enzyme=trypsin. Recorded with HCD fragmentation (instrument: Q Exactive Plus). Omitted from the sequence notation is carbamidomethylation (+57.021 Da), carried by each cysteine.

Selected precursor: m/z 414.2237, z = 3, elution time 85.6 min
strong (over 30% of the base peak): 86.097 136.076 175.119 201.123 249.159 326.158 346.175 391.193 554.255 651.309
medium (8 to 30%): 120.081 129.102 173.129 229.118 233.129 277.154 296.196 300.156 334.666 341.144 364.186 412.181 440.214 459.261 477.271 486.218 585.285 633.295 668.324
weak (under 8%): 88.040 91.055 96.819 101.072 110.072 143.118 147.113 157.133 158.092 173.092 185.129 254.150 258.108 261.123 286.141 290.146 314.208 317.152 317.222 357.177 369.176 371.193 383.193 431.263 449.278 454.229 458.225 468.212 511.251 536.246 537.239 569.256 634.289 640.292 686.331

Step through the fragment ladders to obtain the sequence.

Converting the precursor at m/z 414.2237 (3+) to neutral mass gives 1239.649 Da.

Here is the y series, read from the C-terminus and starting from water plus a proton (19.018):
y1 175.119: +156.101 = R
y2 290.146: +115.027 = D
y3 391.193: +101.047 = T
y4 554.255: +163.062 = Y
y5 651.309: +97.054 = P
Interval from the last y ion to the full peptide (MH+): 589.35 = a gap, not read here

Stepping through the b ions from the N-terminus, beginning from a proton (1.007):
b2 277.154: +276.147 = a gap that fits L/I + Y (order open)
b3 364.186: +87.032 = S
b4 477.271: +113.085 = L/I

From b 477.271, y 651.309 and the neutral mass: 113.08 = L/I

That gives {276.147}SLLPYTDR; these steps do not settle the rest. L is written for L/I.

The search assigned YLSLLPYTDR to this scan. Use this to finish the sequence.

276.147: YL, 276.147 by calculation
Peptide mass: 1239.650 Da (calculated).

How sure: very strong
Interpreted peaks: 86.097: imm L/I, 88.040: imm D, 136.076: imm Y, 158.092: y1-NH3+, 173.129: int LS-CO, 175.119: y1+, 201.123: int LS, 233.129: int PY-CO, 249.159: a2+, 261.123: int PY, 277.154: b2+, 290.146: y2+, 296.196: int LSL-H2O, 314.208: int LSL, 317.152: y5-H2O++, 326.158: y5++, 346.175: b3-H2O+, 364.186: b3+, 391.193: y3+, 449.278: a4+, 459.261: b4-H2O+, 477.271: b4+, 536.246: y4-H2O+, 554.255: y4+, 633.295: y5-H2O+, 634.289: y5-NH3+, 651.309: y5+